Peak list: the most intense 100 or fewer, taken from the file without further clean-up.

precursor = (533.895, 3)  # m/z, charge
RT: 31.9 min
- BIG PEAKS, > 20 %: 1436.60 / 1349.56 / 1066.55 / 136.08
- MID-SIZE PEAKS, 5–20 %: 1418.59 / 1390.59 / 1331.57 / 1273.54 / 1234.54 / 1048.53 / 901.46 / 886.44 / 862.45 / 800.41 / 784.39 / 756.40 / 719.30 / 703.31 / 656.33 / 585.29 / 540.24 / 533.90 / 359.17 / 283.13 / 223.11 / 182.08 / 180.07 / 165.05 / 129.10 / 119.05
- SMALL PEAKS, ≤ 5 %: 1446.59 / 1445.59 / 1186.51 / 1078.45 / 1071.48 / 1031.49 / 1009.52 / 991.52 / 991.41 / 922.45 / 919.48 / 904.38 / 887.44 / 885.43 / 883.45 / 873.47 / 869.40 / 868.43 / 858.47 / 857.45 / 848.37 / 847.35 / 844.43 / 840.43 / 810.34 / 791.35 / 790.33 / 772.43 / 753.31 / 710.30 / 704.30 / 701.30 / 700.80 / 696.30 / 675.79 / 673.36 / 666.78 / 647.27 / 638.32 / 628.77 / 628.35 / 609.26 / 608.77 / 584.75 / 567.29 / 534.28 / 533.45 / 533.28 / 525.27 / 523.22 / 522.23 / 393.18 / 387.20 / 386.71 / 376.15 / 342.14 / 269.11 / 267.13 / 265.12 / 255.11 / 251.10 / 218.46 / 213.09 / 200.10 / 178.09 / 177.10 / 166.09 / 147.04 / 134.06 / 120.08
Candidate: YSDRSSGGSYRDSY
Confidence in the match: confident
PTMs: none
Elemental formula: C66H94N20O27
Matched intensity: 52%
Cleavages seen: 13 of 13
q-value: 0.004
Protein match: Cold-inducible RNA-binding protein (CIRBP, Q14011)
Location: 151-164
Species: Homo sapiens
Residues whose order the peaks leave open: none
Peak labels: [(182.08, "y1"), (269.11, "y2"), (540.24, "y4"), (703.31, "y5"), (790.33, "y6"), (847.35, "y7"), (904.38, "y8"), (991.41, "y9"), (1078.45, "y10"), (1234.54, "y11"), (1349.56, "y12"), (1436.60, "y13"), (251.10, "b2"), (522.23, "b4"), (609.26, "b5"), (696.30, "b6"), (753.31, "b7"), (810.34, "b8"), (608.77, "b11 2+"), (1331.57, "b12"), (1418.59, "b13"), (666.78, "y12-NH3 2+"), (710.30, "y13-NH3 2+"), (700.80, "b13-H2O 2+"), (701.30, "b13-NH3 2+"), (223.11, "a2"), (1390.59, "a13"), (533.90, "precursor 3+"), (359.17, "SDR internal"), (136.08, "Imm-Y")]

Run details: Biological source: Homo sapiens. The sample: extract: MHC class I immunoprecipitated peptides. Take into account that no protease digestion was applied to these peptides. Instrument | orbitrap.